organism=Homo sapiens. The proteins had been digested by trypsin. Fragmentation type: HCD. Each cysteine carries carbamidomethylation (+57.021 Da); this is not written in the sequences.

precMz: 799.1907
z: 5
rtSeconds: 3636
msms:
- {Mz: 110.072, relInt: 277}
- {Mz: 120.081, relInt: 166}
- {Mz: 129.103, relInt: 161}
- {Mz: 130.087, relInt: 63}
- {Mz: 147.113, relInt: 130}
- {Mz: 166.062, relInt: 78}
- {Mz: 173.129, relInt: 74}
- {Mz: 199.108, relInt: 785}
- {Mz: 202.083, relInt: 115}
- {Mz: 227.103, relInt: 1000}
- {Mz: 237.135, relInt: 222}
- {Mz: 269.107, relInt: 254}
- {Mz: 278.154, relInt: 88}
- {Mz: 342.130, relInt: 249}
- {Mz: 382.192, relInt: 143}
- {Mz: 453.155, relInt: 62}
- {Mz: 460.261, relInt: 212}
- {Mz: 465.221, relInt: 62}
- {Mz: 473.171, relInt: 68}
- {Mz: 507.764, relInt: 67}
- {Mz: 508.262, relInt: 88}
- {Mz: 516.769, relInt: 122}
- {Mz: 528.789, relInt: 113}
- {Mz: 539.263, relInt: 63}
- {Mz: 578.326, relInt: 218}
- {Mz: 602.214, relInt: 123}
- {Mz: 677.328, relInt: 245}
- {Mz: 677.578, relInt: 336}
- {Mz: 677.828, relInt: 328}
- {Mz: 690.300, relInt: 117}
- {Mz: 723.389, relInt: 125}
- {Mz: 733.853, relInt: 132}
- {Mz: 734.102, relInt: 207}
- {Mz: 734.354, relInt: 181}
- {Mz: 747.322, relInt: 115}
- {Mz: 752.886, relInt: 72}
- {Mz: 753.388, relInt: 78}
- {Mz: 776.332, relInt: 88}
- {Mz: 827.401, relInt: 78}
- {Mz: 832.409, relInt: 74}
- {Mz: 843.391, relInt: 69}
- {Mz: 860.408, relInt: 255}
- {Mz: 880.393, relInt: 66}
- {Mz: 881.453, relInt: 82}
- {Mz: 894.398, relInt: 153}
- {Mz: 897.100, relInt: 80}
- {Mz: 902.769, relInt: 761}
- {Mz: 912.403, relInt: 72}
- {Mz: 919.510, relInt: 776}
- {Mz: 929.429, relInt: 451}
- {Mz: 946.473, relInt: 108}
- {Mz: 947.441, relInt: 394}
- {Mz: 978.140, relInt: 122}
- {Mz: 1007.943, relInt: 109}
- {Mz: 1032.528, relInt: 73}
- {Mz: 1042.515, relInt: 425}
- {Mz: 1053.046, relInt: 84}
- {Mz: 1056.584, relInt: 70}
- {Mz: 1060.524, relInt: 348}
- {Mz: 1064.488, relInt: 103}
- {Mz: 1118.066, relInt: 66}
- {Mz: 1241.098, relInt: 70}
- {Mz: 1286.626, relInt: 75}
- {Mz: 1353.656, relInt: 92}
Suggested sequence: SNGFFHGISIPEPEDMETLEEKFSDVHPVALNFMK, 90%
Formula: C180H267N43O56S2
Cleavages seen: 18 of 34
Source protein: Cyclin-dependent kinase-like 4 (CDKL4, Q5MAI5)
Residues: 230-264
Species: Homo sapiens
Measured neutral mass: 3990.917 Da
Peaks accounted for:
110.072,imm H
120.081,imm F
129.103,y1-H2O
130.087,y1-NH3
147.113,y1
199.108,internal PE-CO
202.083,b2
227.103,internal PE
237.135,internal VH
278.154,y2
342.130,internal PED
460.261,y8++
465.221,b9-H2O++
473.171,internal PEDM
528.789,y9++
539.263,y4
578.326,y10++
602.214,internal PEDME
690.300,b6
723.389,y6
747.322,b7
752.886,y13++
753.388,y13++ M+1
827.401,y21+++
832.409,a8
860.408,b8
881.453,y15++
902.769,y23+++
919.510,y8
929.429,b9-H2O
947.441,b9
978.140,y25+++
1032.528,a10
1042.515,b10-H2O
1053.046,y18++
1060.524,b10
1286.626,b12
1353.656,y23++